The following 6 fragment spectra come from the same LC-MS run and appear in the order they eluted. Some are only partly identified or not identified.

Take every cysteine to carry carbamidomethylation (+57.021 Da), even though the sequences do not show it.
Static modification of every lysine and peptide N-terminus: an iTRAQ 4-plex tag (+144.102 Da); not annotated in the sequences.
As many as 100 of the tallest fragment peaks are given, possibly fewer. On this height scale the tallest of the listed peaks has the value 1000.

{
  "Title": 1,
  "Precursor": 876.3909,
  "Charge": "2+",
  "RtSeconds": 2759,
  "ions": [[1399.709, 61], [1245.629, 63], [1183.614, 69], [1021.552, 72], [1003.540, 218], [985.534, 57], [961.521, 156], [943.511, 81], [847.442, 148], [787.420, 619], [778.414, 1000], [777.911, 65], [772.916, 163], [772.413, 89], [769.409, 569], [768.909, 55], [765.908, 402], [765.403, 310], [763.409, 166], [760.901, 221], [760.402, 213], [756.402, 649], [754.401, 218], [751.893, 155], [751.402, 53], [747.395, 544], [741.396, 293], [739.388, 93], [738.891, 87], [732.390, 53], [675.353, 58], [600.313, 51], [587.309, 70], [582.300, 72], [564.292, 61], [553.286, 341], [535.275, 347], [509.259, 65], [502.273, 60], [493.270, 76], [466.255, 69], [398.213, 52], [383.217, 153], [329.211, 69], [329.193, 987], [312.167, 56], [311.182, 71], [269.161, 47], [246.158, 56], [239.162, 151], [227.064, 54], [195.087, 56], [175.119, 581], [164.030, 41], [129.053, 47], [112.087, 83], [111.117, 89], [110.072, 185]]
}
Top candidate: THTS[+79.9663]PPRAPSS[+79.9663]PGR (probable, 90%); or THT[+79.9663]SPPRAPSS[+79.9663]PGR (unlikely, 5%)
The fragments leave the site open.
Explained intensity: 32%
Observed mass: 1750.767 Da
Ion assignments for the first candidate: 110.072: H immonium; 112.087: R-NH3 immonium; 175.119: y1; 246.158: b1; 311.182: y3-H2O; 312.167: y3-NH3; 329.193: y3; 383.217: b2; 398.213: y4-H3PO4; 466.255: b3-H2O; 502.273: y10-H3PO4++; 553.286: b4-H3PO4; 582.300: y6-H3PO4; 747.395: b6-H3PO4; 1003.540: y10-H3PO4

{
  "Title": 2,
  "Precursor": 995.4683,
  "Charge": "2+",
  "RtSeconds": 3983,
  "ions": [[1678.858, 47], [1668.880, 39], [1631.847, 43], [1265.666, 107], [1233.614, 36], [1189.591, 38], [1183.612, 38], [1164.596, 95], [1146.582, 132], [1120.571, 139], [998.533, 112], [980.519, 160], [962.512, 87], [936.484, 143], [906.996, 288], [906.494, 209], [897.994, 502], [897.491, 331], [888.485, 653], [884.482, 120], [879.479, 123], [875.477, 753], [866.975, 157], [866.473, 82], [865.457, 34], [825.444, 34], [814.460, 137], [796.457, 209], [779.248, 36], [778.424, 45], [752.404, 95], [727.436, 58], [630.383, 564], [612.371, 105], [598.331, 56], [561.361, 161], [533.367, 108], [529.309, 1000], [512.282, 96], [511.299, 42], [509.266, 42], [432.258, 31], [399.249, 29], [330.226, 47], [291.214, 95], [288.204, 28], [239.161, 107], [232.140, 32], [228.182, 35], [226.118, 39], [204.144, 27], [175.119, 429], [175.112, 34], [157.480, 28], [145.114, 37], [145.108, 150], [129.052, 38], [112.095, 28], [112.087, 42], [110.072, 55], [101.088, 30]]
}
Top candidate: SGKS[+79.9663]PSPSPTS[+79.9663]PGSLR (probable, 90%)
Explained intensity: 37%
Observed mass: 1988.922 Da
Ion assignments: 112.087: R-NH3 immonium; 145.108: intact tag; 175.119: y1; 204.144: a1; 232.140: b1; 288.204: y2; 432.258: y4; 511.299: y5-H2O; 512.282: y5-NH3; 529.309: y5; 533.367: a3; 561.361: b3; 598.331: y6-H3PO4; 630.383: b4-H3PO4; 727.436: b5-H3PO4; 814.460: b6-H3PO4; 980.519: y10-H3PO4; 1164.596: y12-H3PO4

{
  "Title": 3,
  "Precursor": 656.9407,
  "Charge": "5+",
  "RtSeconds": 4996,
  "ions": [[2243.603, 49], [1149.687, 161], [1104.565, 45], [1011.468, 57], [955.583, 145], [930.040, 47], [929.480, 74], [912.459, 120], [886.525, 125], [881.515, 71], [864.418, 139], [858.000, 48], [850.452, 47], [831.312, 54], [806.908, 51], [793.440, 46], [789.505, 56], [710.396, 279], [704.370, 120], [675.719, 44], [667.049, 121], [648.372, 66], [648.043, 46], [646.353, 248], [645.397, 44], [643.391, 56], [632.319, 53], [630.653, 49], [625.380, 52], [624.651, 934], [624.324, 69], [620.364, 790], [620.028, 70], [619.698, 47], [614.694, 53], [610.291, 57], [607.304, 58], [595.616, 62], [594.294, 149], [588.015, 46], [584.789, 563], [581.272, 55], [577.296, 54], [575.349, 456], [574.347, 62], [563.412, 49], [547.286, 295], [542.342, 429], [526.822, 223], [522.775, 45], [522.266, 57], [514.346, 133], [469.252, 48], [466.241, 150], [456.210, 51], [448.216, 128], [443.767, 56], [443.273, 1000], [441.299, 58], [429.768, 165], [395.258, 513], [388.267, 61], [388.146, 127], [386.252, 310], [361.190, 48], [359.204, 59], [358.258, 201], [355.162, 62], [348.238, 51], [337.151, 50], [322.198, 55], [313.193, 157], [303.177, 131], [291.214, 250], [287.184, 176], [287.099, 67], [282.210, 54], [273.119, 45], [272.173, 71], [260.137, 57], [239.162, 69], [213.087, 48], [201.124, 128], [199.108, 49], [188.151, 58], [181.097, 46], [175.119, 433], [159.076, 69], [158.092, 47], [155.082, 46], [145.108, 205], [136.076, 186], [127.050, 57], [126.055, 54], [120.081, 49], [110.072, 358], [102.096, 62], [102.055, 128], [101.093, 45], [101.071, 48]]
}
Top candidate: AAVGVTGNDITT[+79.9663]PPNKEPPPS[+79.9663]PEKK (likely, 70%); or AAVGVTGNDIT[+79.9663]TPPNKEPPPS[+79.9663]PEKK (unlikely, 25%)
The fragments leave the site open.
Observed mass: 3279.667 Da
Ion assignments for the first candidate: 102.055: E immonium; 145.108: intact tag; 188.151: a1; 273.119: int(TGN); 282.210: y2++; 287.099: int(GND); 287.184: b2; 291.214: y1; 358.258: a3; 386.252: b3; 388.146: int(TGND); 395.258: y4++; 429.768: y5-H3PO4++; 443.273: b4; 514.346: a5; 526.822: y7-H3PO4++; 542.342: b5; 563.412: y2; 575.349: y8-H3PO4++; 625.380: b6-H2O; 643.391: b6; 710.396: int(PPNKE); 789.505: y4; 881.515: y12-H3PO4++; 912.459: b9-NH3; 929.480: b9; 930.040: y13-H3PO4++; 955.583: y6-H3PO4; 1149.687: y8-H3PO4

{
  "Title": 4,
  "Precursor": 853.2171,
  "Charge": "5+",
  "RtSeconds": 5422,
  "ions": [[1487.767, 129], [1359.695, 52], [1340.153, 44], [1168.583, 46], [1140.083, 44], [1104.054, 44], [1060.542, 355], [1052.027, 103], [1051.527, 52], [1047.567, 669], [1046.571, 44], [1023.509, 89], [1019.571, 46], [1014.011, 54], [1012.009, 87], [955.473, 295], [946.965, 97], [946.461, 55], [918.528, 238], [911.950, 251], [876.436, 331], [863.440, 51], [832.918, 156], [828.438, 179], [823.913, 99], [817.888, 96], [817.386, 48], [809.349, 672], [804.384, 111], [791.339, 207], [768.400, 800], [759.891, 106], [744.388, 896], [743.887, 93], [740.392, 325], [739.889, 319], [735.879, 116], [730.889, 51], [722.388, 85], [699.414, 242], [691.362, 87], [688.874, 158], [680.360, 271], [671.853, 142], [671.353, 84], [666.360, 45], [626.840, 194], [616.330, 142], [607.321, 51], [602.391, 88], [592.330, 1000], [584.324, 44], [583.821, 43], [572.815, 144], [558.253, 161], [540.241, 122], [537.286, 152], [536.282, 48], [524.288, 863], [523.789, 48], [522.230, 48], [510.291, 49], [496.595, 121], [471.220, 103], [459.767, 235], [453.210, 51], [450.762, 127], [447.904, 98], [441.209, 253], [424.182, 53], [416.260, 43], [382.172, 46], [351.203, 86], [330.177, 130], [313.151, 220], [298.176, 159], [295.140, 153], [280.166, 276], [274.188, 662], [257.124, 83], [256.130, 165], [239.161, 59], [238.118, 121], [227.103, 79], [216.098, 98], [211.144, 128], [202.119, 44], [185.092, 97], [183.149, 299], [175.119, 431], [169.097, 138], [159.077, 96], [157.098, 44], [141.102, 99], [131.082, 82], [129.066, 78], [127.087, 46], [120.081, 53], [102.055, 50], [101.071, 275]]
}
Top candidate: KANSTQEPSQQPASSGASPLSASEGPES[+79.9663]PGSSRPSVAGLR (confident, 98%)
Explained intensity: 74%
Observed mass: 4261.049 Da
Ion assignments: 101.071: Q immonium; 102.055: E immonium; 129.066: int(GA); 131.082: int(AS-CO); 141.102: int(PA-CO); 157.098: int(PS-CO); 159.077: int(AS); 169.097: int(PA); 175.119: y1; 183.149: int(PL-CO); 185.092: int(PS); 211.144: int(PL); 216.098: int(SQ); 227.103: int(EP); 238.118: int(PAS-H2O); 256.130: int(PAS); 257.124: int(QQ); 280.166: int(SPL-H2O); 295.140: int(PSQ-H2O); 298.176: int(SPL); 313.151: int(PSQ); 416.260: y4; 441.209: int(PSQQ); 450.762: b6-H2O++; 459.767: b6++; 471.220: int(PASSGA); 524.288: b7++; 572.815: b8++; 583.821: y12-NH3++; 584.324: y12-NH3++ iso1; 592.330: y12++; 602.391: b3; 607.321: b9-H2O++; 616.330: b9++; 626.840: y13-H3PO4++; 671.353: b10-H2O++; 671.853: b10-NH3++; 680.360: b10++; 691.362: y14-H3PO4++; 699.414: y7; 735.879: b11-NH3++; 739.889: y15-H3PO4++; 740.392: y15-H3PO4++ iso1; 744.388: b11++; 768.400: y16-H3PO4++; 817.386: y16++; 828.438: b13++; 832.918: y17-H3PO4++; 863.440: b14-NH3++; 876.436: y18-H3PO4++; 911.950: y19-H3PO4++; 918.528: b6; 955.473: y20-H3PO4++; 1012.009: y21-H3PO4++; 1014.011: b18-H2O++; 1019.571: a7; 1047.567: b7; 1060.542: y22-H3PO4++; 1104.054: y23-H3PO4++; 1487.767: b11

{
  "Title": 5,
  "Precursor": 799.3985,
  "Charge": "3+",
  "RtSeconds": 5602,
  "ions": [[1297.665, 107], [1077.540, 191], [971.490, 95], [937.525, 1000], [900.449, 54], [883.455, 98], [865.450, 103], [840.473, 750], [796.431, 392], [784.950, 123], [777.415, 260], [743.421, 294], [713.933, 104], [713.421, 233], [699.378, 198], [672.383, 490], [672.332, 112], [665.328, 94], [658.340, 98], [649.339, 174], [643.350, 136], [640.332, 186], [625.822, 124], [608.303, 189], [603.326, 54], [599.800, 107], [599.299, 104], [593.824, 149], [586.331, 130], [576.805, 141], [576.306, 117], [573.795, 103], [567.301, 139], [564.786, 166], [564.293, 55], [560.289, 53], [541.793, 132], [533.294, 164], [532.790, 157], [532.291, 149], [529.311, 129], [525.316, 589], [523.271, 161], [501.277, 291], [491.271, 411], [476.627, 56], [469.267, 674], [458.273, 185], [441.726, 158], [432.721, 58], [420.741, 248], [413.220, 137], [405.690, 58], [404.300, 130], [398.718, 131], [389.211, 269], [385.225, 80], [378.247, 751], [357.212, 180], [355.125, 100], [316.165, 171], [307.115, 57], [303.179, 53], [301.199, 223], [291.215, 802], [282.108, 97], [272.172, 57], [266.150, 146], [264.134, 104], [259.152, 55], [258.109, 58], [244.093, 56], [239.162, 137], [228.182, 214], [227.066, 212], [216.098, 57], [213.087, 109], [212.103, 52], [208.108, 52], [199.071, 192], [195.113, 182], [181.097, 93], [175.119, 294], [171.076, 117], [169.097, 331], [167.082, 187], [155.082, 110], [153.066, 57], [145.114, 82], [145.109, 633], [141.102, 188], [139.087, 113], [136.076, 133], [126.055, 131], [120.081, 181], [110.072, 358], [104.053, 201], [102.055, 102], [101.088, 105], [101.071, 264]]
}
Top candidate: M[+15.9949]GSKS[+79.9663]PGNTSQPPAFFSK (probable, 85%); or M[+15.9949]GS[+79.9663]KSPGNTSQPPAFFSK (unlikely, 10%)
The fragments leave the site open.
Explained intensity: 44%
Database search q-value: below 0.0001
Observed mass: 2395.174 Da
Ion assignments for the first candidate: 101.071: Q immonium; 104.053: M immonium; 120.081: F immonium; 145.109: intact tag; 266.150: int(PPA); 291.215: y1; 316.165: int(PAF); 378.247: y2; 389.211: b5-H3PO4++; 413.220: int(PPAF); 420.741: y6++; 469.267: y7++; 523.271: b8-H3PO4++; 525.316: y3; 533.294: y8++; 560.289: int(PPAFF); 573.795: b9-H3PO4++; 672.383: y4; 743.421: y5; 777.415: b5-H3PO4; 840.473: y6; 937.525: y7

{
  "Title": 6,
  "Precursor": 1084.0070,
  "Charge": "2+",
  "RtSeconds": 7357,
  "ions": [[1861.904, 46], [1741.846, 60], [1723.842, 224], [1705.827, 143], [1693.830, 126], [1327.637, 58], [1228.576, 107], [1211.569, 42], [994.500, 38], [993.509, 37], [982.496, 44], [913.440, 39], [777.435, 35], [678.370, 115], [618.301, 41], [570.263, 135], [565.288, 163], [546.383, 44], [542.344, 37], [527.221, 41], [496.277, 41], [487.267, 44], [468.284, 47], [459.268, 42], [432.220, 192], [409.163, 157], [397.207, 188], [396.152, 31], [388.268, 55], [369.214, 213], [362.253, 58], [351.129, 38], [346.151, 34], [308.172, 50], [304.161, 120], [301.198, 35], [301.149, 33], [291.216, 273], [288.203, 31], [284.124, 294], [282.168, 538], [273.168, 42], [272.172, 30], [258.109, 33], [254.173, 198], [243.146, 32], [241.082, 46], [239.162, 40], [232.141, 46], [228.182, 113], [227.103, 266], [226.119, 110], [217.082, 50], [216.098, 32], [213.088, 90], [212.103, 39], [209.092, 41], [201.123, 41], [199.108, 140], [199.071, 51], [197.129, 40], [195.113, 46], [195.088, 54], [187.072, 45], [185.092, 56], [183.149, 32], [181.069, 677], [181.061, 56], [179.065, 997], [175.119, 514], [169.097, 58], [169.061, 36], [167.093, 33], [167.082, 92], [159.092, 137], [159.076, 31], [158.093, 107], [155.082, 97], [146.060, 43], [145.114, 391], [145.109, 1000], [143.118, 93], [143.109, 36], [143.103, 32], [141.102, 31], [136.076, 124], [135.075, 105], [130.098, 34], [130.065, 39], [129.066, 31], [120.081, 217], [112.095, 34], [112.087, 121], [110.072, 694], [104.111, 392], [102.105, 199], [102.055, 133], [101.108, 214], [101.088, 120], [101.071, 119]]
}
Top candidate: HPEGIVS[+79.9663]EVEM[+15.9949]LSSQER (possible, 40%); or HPEGIVSEVEM[+15.9949]LSS[+79.9663]QER (unlikely, 30%); or HPEGIVSEVEM[+15.9949]LS[+79.9663]SQER (unlikely, 20%)
The fragments leave the site open.
Observed mass: 2165.999 Da
Ion assignments for the first candidate: 101.071: Q immonium; 102.055: E immonium; 110.072: H immonium; 112.087: R-NH3 immonium; 145.109: intact tag; 158.093: y1-NH3; 175.119: y1; 254.173: a1; 282.168: b1; 284.124: int(PEG); 304.161: y2; 397.207: int(PEGI); 432.220: y3; 496.277: int(PEGIV); 565.288: b4; 678.370: b5; 777.435: b6

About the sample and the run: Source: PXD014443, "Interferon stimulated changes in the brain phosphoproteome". Species: Mus musculus. The study asks how type I interferon (IFN-α) changes protein phosphorylation in the brain. Primary mouse microglia and astrocytes were treated with IFN-α for 0, 5, 15 and 30 min, and cerebella of transgenic GIFN39 mice with brain-targeted IFN-α production were compared with wild-type mice. Conditions were multiplexed with isobaric labels, and peptides were split into phospho-enriched and non-phosphorylated populations with HILIC fractionation. Sample conditions: material: primary astrocytes; extract: singly phosphorylated peptides; fraction: 2. Digested with trypsin. Instrument: Q Exactive.